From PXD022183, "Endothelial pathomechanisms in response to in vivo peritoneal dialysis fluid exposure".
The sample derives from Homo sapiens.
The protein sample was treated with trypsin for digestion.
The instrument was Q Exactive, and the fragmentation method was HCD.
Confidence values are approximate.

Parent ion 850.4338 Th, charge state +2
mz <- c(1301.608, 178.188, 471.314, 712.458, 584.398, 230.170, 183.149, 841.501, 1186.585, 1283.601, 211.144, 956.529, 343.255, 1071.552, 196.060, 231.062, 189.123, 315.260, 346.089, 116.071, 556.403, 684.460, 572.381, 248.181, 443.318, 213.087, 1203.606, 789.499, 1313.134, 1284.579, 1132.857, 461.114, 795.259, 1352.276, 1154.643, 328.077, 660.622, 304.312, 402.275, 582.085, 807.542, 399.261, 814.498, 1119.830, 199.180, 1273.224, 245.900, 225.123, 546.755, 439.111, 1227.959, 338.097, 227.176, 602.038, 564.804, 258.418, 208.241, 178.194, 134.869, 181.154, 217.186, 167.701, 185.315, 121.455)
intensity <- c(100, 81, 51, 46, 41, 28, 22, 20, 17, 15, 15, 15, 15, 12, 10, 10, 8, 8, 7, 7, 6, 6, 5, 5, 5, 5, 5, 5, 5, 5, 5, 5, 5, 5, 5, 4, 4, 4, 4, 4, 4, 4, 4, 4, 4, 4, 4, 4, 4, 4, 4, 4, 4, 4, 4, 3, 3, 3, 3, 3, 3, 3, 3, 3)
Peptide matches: {"[+229.1629]-LQLQEDDDDPLIG": 0.99}
PTMs: a TMT 6/10/11-plex tag on the N-terminus | Monoisotopic mass: 1698.8515 Da | Precursor error: +0.9 ppm | Backbone bonds with an ion: 10 of 12 | From protein: Bis(5'-adenosyl)-triphosphatase ENPP4 (ENPP4, Q9Y6X5) | Position in protein: 441-453 | Protein's organism: Homo sapiens | Observed mass: 1698.853 Da
Peaks accounted for: 183.149: internal PL-CO, 189.123: y2, 199.180: internal LI-CO, 211.144: internal PL, 213.087: internal DP, 227.176: internal LI, 230.170: tag ion, 231.062: internal DD, 315.260: a1, 343.255: b1, 346.089: internal DDD, 399.261: y4, 443.318: a2, 461.114: internal DDDD, 471.314: b2, 556.403: a3, 584.398: b3, 684.460: a4, 712.458: b4, 841.501: b5, 956.529: b6, 1071.552: b7, 1186.585: b8, 1283.601: b9-H2O, 1284.579: b9-NH3, 1301.608: b9